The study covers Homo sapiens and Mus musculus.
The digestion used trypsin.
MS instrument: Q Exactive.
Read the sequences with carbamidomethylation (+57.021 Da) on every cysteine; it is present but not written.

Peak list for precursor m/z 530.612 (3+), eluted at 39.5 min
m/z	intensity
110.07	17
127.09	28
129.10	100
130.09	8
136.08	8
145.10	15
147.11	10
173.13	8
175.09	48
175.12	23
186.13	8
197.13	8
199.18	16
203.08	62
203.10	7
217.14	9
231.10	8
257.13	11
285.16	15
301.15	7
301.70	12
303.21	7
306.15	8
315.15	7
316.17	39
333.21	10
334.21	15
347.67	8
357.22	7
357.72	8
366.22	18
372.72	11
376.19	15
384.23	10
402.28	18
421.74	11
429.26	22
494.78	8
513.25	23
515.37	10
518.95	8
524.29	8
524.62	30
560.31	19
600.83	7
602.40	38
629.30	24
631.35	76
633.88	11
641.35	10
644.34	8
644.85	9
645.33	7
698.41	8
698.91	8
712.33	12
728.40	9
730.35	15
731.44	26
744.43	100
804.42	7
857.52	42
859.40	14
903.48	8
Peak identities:
ion	m/z
y1 +R	175.12
y2 +K	303.21
y3 +V	402.28
y4 +L	515.37
y5 +S	602.40
y5²⁺	301.70
y6 +E	731.44
y6²⁺	366.22
b2 +QR	285.16
b5 +NTE	629.30
b5²⁺	315.15
b6 +T	730.35
b7 +E	859.40
y6-H2O²⁺	357.22
y7-H2O²⁺	421.74
y11-H2O²⁺	644.34
b5-H2O²⁺	306.15
b6-H2O	712.33
prec-H2O³⁺	524.62
y11-H2O²⁺+i	644.85
Matches:
#1 QRNTETEESLVKR | high
Share of listed intensity explained: 26%
Bonds covered: 9 of 12
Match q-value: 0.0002
Taxon: Homo sapiens
Neutral mass: 1588.814 Da
Likely interfering peptide: AMIIAERQK, charge 2, m/z 530.30; its peaks: y1 147.11, b2 203.08, b3 316.17, y4 560.31, y5 631.35, y6 744.43, y7 857.52